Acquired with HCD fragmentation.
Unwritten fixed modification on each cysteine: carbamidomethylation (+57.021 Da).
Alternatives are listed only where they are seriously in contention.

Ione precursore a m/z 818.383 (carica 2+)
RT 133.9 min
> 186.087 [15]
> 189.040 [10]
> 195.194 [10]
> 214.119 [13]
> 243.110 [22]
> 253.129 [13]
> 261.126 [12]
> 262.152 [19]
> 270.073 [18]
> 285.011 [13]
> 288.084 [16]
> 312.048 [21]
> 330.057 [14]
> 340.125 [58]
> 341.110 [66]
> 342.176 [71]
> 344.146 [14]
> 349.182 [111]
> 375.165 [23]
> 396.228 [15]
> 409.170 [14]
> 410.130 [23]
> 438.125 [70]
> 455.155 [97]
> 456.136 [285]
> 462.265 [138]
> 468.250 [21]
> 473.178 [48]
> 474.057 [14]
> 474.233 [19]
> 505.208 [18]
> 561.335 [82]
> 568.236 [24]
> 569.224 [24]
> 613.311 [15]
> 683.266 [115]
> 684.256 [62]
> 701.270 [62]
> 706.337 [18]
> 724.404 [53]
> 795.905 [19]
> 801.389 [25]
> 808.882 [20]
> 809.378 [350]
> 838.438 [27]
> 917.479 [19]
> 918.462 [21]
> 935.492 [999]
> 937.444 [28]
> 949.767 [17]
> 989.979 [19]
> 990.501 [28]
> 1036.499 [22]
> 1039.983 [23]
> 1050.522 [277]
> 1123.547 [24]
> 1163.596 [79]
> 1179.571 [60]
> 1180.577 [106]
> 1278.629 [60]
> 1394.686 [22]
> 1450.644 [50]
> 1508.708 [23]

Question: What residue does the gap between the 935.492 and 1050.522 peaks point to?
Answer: Difference 115.030, in line with aspartate (D) (residue mass 115.027).

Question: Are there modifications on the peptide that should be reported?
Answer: None to report.

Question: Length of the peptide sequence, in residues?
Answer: A total of 15 residues.

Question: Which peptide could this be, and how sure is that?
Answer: QGGDDLDPNYVLSSR (0.99)

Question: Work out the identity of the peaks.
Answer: 262.15: y2+ | 349.18: y3+ | 462.27: y4+ | 561.34: y5+ | 724.40: y6+ | 838.44: y7+ | 935.49: y8+ | 468.25: y8++ | 1050.52: y9+ | 1163.60: y10+ | 1278.63: y11+ | 186.09: b2+ | 243.11: b3+ | 701.27: b7+ | 917.48: y8-H2O+ | 918.46: y8-NH3+ | 340.13: b4-H2O+ | 341.11: b4-NH3+ | 455.16: b5-H2O+ | 456.14: b5-NH3+ | 568.24: b6-H2O+ | 569.22: b6-NH3+ | 683.27: b7-H2O+ | 684.26: b7-NH3+ | 809.38: parent-H2O++ | 288.08: int(GDD) | 344.15: int(DDL) | 375.17: int(PNY) | 474.23: int(PNYV)

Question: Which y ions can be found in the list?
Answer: y2, y3, y4, y5, y6, y7, y8, y9, y10 and y11.

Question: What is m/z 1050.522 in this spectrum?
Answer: Assignment for m/z 1050.522: y9+, i.e. the last 9 residues (DPNYVLSSR), charge 1+.

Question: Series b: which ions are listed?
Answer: b2, b3 and b7.

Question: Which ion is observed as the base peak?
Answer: Ion: y8+. m/z: 935.492. Corresponds to the last 8 residues (PNYVLSSR), charge 1+.